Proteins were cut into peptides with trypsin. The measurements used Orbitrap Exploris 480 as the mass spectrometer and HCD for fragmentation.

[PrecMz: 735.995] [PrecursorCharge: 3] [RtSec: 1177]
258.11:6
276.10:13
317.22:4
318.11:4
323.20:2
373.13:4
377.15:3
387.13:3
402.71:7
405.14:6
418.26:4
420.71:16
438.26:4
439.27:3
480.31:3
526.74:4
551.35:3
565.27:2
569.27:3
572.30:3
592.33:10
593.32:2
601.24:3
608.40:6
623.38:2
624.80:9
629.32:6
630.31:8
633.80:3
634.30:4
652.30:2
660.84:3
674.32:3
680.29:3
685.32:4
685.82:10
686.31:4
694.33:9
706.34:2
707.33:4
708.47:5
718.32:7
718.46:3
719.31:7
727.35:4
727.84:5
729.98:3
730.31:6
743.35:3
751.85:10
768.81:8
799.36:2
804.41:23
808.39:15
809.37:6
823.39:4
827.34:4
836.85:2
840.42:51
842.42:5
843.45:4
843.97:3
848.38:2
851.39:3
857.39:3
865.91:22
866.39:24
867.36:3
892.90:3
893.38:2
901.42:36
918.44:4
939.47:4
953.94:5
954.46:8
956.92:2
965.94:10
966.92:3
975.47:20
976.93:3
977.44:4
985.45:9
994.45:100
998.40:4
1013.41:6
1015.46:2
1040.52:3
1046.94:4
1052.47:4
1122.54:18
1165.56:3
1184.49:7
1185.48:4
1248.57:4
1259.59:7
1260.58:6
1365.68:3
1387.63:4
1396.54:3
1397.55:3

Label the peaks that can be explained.
317.22: y3 +VAK
592.33: y6 +SST
804.41: y8 +PD
402.71: y8^2
975.47: y10 +GN
1122.54: y11 +F
1259.59: y12 +H
630.31: y12^2
694.33: y13^2 +Q
751.85: y14^2 +D
808.39: y15^2 +L
865.91: y16^2 +D
901.42: y17^2 +A
965.94: y18^2 +E
994.45: y19^2 +G
276.10: b3 +SMG
405.14: b4 +E
685.32: y13-18^2
685.82: y13-17^2
857.39: y16-17^2
892.90: y17-17^2
985.45: y19-18^2
387.13: b4-18
377.15: a4
729.98: prec-18^3
730.31: prec-17^3
258.11: internal GEA
318.11: internal MGE

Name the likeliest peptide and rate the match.
SMGEADLDQHFGNPDSSTVAK (almost certain, 99%)